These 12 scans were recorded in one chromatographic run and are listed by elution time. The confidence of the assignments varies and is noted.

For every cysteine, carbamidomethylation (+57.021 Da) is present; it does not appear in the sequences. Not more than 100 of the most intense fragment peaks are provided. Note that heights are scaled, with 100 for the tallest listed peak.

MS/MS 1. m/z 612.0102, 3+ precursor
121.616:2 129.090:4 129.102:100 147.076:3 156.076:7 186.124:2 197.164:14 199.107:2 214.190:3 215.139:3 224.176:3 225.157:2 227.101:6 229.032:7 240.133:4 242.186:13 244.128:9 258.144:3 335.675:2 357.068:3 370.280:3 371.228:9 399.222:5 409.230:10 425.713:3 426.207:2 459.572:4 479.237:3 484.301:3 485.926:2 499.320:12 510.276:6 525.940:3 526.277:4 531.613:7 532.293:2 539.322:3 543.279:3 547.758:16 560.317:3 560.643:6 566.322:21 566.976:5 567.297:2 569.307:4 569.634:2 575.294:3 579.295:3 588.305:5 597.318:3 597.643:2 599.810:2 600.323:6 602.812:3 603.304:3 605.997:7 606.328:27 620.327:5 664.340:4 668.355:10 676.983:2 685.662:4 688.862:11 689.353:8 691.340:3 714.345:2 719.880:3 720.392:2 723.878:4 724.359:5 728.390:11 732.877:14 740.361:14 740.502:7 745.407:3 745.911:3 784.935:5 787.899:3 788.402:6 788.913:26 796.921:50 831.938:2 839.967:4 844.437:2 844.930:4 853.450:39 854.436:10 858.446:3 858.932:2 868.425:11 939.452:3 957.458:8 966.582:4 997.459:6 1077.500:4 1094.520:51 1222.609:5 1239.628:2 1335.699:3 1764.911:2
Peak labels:
m/z 156.076: y(1) +H
m/z 409.230: y(3) +PR
m/z 510.276: y(4) +T
m/z 740.361: y(6) +ET
m/z 868.425: y(7) +Q
m/z 997.459: y(8) +E
m/z 1094.520: y(9) +P
m/z 547.758: y(9)^2
m/z 1222.609: y(10) +K
m/z 1335.699: y(11) +L
m/z 668.355: y(11)^2
m/z 732.877: y(12)^2 +E
m/z 796.921: y(13)^2 +K
m/z 531.613: y(13)^3
m/z 853.450: y(14)^2 +I
m/z 569.307: y(14)^3
m/z 242.186: b(2) +KI
m/z 370.280: b(3) +K
m/z 499.320: b(4) +E
m/z 740.502: b(6) +LK
m/z 966.582: b(8) +PE
m/z 839.967: b(14)^2
m/z 425.713: y(7)-18^2
m/z 426.207: y(7)-17^2
m/z 1077.500: y(9)-17
m/z 602.812: y(10)-18^2
m/z 603.304: y(10)-17^2
m/z 723.878: y(12)-18^2
m/z 724.359: y(12)-17^2
m/z 788.402: y(13)-17^2
m/z 224.176: b(2)-18
m/z 225.157: b(2)-17
m/z 539.322: b(9)-17^2
m/z 214.190: a(2)
m/z 605.997: p-18^3
m/z 606.328: p-17^3
m/z 199.107: internal-TP
m/z 227.101: internal-PE
m/z 240.133: internal-KE-18
m/z 258.144: internal-KE
m/z 371.228: internal-IKE
Shortlist:
1. KIKELKPEQETTPRH (prob. 99%)
Precursor error: -1.1 ppm | Source protein: Band 4.1-like protein 1 (EPB41L1, Q9H4G0)

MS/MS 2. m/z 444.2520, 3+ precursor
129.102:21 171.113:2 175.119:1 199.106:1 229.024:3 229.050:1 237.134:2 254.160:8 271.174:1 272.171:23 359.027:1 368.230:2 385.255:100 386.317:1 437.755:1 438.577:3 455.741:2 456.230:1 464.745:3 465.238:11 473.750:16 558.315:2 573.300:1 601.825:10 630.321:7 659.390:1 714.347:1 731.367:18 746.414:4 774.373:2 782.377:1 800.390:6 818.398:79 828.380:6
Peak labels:
m/z 385.255: y(3) +PRL
m/z 558.315: y(10)^2
m/z 601.825: y(11)^2 +S
m/z 473.750: b(9)^2
m/z 271.174: y(2)-17
m/z 368.230: y(3)-17
m/z 199.106: b(2)-17
m/z 464.745: b(9)-18^2
m/z 465.238: b(9)-17^2
m/z 438.577: p-17^3
m/z 171.113: internal-GL
m/z 254.160: internal-PR
Shortlist:
1. KSTGLRTSDPRL (prob. 90%)
Precursor error: -1.7 ppm | Source protein: Glutaminase kidney isoform, mitochondrial (GLS, O94925)

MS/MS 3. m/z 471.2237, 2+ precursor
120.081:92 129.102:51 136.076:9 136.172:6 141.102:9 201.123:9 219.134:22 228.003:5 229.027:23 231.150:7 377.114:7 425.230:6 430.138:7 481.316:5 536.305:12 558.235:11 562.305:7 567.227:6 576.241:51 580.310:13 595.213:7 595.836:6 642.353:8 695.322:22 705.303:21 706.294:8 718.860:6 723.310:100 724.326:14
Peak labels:
m/z 219.134: y(2) +LS
m/z 576.241: b(5)
m/z 723.310: b(6) +F
m/z 201.123: y(2)-18
m/z 558.235: b(5)-18
m/z 705.303: b(6)-18
m/z 706.294: b(6)-17
m/z 695.322: a(6)
m/z 377.114: internal-CES
m/z 120.081: imm(F)
Shortlist:
1. KCESAFLS (prob. 90%)
Precursor error: +0.5 ppm | Source protein: Large ribosomal subunit protein eL24 (RPL24, P83731)

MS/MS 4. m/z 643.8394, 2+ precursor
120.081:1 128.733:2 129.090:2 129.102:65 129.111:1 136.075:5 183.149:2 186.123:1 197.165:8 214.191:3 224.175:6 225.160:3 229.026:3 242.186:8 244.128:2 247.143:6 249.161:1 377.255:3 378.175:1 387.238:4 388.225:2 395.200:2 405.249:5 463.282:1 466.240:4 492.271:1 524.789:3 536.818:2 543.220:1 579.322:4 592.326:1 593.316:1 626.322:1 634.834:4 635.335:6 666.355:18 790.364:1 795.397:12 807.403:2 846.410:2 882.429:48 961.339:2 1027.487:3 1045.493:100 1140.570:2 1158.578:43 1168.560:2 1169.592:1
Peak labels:
m/z 395.200: y(3) +RYG
m/z 466.240: y(4) +A
m/z 579.322: y(5) +L
m/z 666.355: y(6) +S
m/z 795.397: y(7) +E
m/z 882.429: y(8) +S
m/z 1045.493: y(9) +Y
m/z 1158.578: y(10) +L
m/z 242.186: b(2) +KL
m/z 405.249: b(3) +Y
m/z 524.789: b(9)^2
m/z 378.175: y(3)-17
m/z 1027.487: y(9)-18
m/z 1140.570: y(10)-18
m/z 224.175: b(2)-18
m/z 225.160: b(2)-17
m/z 387.238: b(3)-18
m/z 388.225: b(3)-17
m/z 214.191: a(2)
m/z 377.255: a(3)
m/z 634.834: p-18^2
m/z 129.111: imm(R)
m/z 136.075: imm(Y)
m/z 635.335: p-18^2 13C
Shortlist:
1. KLYSESLARYG (prob. 99%)
Precursor error: -1.9 ppm

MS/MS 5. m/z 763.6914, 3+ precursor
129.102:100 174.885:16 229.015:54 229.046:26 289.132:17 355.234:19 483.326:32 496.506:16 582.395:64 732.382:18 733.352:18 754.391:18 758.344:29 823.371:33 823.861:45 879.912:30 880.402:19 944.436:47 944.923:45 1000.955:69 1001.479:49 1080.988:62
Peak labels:
m/z 823.371: y(13)^2
m/z 879.912: y(14)^2 +L
m/z 944.436: y(15)^2 +E
m/z 1000.955: y(16)^2 +I
m/z 1080.988: y(17)^2 +C
m/z 289.132: b(2) +KC
Shortlist:
1. KCIELCCGSVKEMRERYA (prob. 90%)
Precursor error: -0.4 ppm | Source protein: Sodium/potassium-transporting ATPase subunit alpha-1 (ATP1A1, P05023)

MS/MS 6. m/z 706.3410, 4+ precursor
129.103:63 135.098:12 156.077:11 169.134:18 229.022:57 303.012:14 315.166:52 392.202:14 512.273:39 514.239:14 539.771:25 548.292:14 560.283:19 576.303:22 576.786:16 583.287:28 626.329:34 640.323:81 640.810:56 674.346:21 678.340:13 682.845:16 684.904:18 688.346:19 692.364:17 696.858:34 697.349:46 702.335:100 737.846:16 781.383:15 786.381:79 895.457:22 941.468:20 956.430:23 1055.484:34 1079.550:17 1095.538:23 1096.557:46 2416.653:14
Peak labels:
m/z 678.340: y(6)
m/z 702.335: y(13)^2
m/z 737.846: y(14)^2 +A
m/z 786.381: y(15)^2 +P
m/z 1055.484: b(9)
m/z 129.103: y(1)-18
Shortlist:
1. KFHPDTDDVPVPAPAGDQKEVDTSEK (prob. 60%)

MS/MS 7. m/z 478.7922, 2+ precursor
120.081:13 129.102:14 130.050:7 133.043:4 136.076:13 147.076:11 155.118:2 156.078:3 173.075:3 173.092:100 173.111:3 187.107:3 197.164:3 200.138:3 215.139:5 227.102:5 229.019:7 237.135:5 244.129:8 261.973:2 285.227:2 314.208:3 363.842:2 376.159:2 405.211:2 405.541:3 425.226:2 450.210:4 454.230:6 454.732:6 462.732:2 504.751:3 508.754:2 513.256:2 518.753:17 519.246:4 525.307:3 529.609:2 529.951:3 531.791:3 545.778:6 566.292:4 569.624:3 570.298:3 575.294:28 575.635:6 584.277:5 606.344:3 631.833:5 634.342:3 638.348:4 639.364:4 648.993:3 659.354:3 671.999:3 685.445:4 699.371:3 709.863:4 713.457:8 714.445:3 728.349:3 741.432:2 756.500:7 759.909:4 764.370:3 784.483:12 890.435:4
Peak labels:
m/z 173.092: y(2) +PG
m/z 244.129: y(3) +A
m/z 713.457: b(7)
m/z 784.483: b(8) +A
m/z 756.500: a(8)
m/z 314.208: internal-TLV
Shortlist:
1. KITLVSAAPG (prob. 60%)

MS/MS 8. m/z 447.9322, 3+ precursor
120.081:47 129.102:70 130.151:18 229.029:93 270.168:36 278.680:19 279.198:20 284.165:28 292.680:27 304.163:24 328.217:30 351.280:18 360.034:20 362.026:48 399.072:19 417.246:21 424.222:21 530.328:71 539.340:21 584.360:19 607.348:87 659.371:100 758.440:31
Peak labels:
m/z 304.163: y(2) +RE
m/z 417.246: y(3) +L
m/z 530.328: y(4) +L
m/z 659.371: y(5) +E
m/z 758.440: y(6) +V
m/z 607.348: y(10)^2
m/z 584.360: b(5)
m/z 292.680: b(5)^2
m/z 284.165: b(5)-17^2
Shortlist:
1. KDRALVELLRE (prob. 99%)
Precursor error: -2.1 ppm | Source protein: Rho guanine nucleotide exchange factor 2 (ARHGEF2, Q92974)

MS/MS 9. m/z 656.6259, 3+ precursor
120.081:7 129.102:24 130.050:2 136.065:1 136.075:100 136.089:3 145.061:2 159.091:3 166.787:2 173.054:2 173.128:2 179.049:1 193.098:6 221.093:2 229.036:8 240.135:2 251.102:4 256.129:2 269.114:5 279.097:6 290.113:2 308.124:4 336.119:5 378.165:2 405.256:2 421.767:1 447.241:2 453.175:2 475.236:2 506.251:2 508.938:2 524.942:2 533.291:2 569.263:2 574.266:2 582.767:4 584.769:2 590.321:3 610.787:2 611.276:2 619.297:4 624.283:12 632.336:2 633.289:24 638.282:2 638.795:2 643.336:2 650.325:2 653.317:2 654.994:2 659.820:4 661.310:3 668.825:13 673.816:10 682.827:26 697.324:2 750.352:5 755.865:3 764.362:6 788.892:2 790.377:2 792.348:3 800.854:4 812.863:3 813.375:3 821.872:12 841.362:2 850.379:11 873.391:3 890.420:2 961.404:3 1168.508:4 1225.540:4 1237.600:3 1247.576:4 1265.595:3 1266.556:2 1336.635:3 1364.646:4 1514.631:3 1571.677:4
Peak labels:
m/z 269.114: y(2) +YS
m/z 475.236: b(4)
m/z 582.767: b(9)^2
m/z 1265.595: b(10) +T
m/z 633.289: b(10)^2
m/z 1364.646: b(11) +V
m/z 682.827: b(11)^2
m/z 764.362: b(12)^2 +Y
m/z 821.872: b(13)^2 +D
m/z 850.379: b(14)^2 +G
m/z 251.102: y(2)-18
m/z 308.124: y(3)-18
m/z 574.266: b(9)-17^2
m/z 1247.576: b(10)-18
m/z 624.283: b(10)-18^2
m/z 673.816: b(11)-18^2
m/z 812.863: b(13)-18^2
m/z 841.362: b(14)-18^2
m/z 447.241: a(4)
m/z 193.098: internal-GY-28
m/z 221.093: internal-GY
m/z 279.097: internal-YD
m/z 336.119: internal-YDG
m/z 378.165: internal-FET
m/z 120.081: imm(F)
m/z 136.075: imm(Y)
Shortlist:
1. KSCVPRCFETVYDGYS (prob. 90%)
Precursor error: +0.3 ppm | Source protein: Ly-6/neurotoxin-like protein 1 (LYNX1, P0DP58)

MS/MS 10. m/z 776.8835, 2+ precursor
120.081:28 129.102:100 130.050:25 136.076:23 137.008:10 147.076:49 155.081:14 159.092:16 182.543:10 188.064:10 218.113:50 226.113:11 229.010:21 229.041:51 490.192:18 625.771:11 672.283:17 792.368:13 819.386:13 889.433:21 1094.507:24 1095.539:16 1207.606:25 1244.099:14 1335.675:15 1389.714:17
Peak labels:
m/z 147.076: y(1) +Q
m/z 218.113: y(2) +A
m/z 1094.507: b(9)
m/z 1207.606: b(10) +I
m/z 1335.675: b(11) +Q
m/z 130.050: y(1)-17
m/z 490.192: internal-PYND
m/z 120.081: imm(F)
m/z 136.076: imm(Y)
Shortlist:
1. KFLEPYNDSIQAQ (prob. 85%)
2. GPSAFTEAVAYIQAQ (prob. 5%)
More than one sequence is compatible with the scan.
Precursor error: -2.9 ppm | Source protein: Sodium/potassium-transporting ATPase subunit beta-2 (ATP1B2, P14415)

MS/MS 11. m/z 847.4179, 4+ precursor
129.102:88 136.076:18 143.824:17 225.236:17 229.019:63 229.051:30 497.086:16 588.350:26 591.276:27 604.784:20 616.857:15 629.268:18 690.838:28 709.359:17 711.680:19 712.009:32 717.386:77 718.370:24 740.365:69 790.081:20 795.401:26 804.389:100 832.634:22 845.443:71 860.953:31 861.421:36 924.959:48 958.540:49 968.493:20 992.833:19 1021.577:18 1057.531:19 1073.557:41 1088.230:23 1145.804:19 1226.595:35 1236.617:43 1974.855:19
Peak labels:
m/z 588.350: y(5)
m/z 717.386: y(6) +E
m/z 845.443: y(7) +Q
m/z 958.540: y(8) +L
m/z 1073.557: y(9) +D
m/z 1236.617: y(10) +Y
m/z 591.276: b(5)
m/z 1226.595: b(11)
m/z 690.838: b(13)^2 +PG
m/z 740.365: b(14)^2 +V
m/z 804.389: b(15)^2 +Q
m/z 860.953: b(16)^2 +L
m/z 924.959: b(17)^2 +Q
m/z 968.493: b(18)^2 +S
m/z 604.784: b(11)-18^2
m/z 795.401: b(15)-18^2
m/z 136.076: imm(Y)
Shortlist:
1. KFEGEPATHTQPGVQLQSNTYDLQESNVRL (prob. 90%)
Precursor error: -3.4 ppm | Source protein: Septin-6 (SEPTIN6, Q14141)

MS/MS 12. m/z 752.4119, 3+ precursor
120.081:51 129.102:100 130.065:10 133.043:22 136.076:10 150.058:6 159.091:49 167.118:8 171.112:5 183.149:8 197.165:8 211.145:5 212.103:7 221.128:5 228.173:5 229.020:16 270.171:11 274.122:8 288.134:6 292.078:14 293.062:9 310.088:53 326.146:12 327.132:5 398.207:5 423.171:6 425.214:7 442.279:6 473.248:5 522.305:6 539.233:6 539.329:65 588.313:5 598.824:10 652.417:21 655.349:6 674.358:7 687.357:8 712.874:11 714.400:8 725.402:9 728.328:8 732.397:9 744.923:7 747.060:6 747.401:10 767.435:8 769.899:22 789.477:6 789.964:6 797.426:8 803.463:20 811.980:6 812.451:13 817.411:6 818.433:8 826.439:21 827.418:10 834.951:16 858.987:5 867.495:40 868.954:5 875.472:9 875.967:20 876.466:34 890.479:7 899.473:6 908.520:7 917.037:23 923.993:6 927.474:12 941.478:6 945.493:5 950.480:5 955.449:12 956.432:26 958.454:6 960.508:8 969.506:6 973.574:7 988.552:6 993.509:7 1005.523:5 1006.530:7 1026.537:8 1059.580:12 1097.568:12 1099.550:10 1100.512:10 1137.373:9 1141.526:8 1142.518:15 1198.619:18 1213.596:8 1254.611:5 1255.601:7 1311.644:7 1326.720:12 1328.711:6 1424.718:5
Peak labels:
m/z 150.058: y(1) +M
m/z 310.088: y(2) +C
m/z 423.171: y(3) +I
m/z 803.463: b(15)^2
m/z 867.495: b(16)^2 +Q
m/z 917.037: b(17)^2 +V
m/z 973.574: b(18)^2 +I
m/z 292.078: y(2)-18
m/z 744.923: b(14)-18^2
m/z 858.987: b(16)-17^2
m/z 908.520: b(17)-17^2
m/z 133.043: imm(C(cam))
Shortlist:
1. KIEVRIPTPLNTSGVQVICM (prob. 90%)
Precursor error: -1.7 ppm | Source protein: AP-2 complex subunit mu (AP2M1, Q96CW1)
Likely also present: KNSSYFVEWIPNNVKTAVCDIPPRGL (4+, m/z 751.88): y(4) 442.279, y(5) 539.329, y(6) 652.417, y(7) 767.435, y(8) 927.474, b(8) 955.449, y(9) 1026.537, y(10) 1097.568, b(9) 1141.526, y(11) 1198.619, b(10) 1254.611, y(12) 1326.720

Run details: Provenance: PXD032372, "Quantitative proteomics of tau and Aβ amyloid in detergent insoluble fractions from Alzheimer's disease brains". Sample origin: Homo sapiens. Conditions of this sample: material: frontal cortex; clinical group: Alzheimer's disease. Proteins were proteolysed with Lys-N. Measured on Orbitrap Eclipse (HCD).